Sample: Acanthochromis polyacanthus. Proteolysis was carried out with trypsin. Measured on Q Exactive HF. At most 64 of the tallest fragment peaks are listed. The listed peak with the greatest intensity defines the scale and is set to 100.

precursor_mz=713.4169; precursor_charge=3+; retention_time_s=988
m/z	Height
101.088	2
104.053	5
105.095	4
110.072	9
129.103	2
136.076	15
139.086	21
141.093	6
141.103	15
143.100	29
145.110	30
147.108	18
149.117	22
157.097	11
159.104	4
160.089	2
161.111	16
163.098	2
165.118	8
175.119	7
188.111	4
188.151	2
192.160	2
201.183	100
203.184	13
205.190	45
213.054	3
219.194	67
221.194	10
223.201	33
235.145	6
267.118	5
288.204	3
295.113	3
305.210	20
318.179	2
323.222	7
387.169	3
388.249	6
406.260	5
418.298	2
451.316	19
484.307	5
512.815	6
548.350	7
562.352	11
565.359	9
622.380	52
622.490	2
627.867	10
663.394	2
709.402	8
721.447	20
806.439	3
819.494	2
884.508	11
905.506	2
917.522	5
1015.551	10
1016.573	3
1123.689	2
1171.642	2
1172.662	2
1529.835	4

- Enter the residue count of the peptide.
  11 residues long.

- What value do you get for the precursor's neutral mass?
  2137.229 Da; that is (m/z − 1.00728) times 3.

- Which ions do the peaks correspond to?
  y1 +K[iTRAQ8plex] at 451.316, y2 +N at 565.359, y3 +G at 622.380, y4 +V at 721.447, y5 +Y at 884.508, y6 +M at 1015.551, y8 +GV at 1171.642, b1 +[iTRAQ8plex]-T at 406.260, b3^2+ +K[iTRAQ8plex]E at 484.307, b4^2+ +G at 512.815, b5 +V at 1123.689, b5^2+ at 562.352, b6^2+ +M at 627.867, b7^2+ +Y at 709.402, M immonium at 104.053, Y immonium at 136.076, intact tag at 305.210

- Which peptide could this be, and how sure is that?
  [iTRAQ8plex]-TK[iTRAQ8plex]EGVMYVGNK[iTRAQ8plex] [99%]

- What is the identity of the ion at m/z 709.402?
  The ion b7^2+ gives the peak at m/z 709.402; it corresponds to the first 7 residues (TKEGVMY), charge 2+.

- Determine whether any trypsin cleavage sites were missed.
  1; cleavage was missed after K2.

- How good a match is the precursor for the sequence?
  Calc. m/z 713.4184, error -2.1 ppm.

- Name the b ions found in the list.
  b1, b3, b4, b5, b6 and b7.